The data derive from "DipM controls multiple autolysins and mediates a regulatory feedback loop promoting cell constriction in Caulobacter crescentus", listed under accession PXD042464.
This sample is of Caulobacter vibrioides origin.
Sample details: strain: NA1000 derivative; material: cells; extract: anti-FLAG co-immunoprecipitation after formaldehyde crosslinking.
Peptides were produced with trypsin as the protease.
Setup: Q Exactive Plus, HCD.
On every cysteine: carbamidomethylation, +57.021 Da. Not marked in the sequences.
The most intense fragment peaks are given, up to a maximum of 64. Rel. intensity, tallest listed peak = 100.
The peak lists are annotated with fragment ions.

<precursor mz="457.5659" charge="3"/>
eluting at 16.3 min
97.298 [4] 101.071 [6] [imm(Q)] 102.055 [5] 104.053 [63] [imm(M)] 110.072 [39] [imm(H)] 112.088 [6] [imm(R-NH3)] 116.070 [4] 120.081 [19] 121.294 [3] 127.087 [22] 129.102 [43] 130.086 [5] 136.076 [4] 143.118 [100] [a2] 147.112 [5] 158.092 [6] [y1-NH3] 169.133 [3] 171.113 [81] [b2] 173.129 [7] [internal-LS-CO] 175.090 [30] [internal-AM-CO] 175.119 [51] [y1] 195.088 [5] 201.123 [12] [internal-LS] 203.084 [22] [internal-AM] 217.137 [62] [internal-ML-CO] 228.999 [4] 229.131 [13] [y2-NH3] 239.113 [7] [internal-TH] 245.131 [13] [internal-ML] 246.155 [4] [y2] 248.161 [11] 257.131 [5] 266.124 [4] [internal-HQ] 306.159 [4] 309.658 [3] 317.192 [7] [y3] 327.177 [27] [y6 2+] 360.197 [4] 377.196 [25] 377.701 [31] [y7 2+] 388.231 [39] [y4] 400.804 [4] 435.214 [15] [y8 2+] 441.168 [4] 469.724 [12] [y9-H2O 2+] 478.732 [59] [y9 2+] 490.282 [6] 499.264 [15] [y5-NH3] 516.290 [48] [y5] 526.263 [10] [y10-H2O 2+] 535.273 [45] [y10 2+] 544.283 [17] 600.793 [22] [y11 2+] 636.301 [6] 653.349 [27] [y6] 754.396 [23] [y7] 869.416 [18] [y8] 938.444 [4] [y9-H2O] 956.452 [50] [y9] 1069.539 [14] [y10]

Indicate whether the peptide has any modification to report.
No, none.

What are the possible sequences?
  VAMLSDTHQAAAR: 0.99

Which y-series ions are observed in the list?
y1, y2, y3, y4, y5, y6, y7, y8, y9, y10 and y11.

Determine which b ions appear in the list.
b2.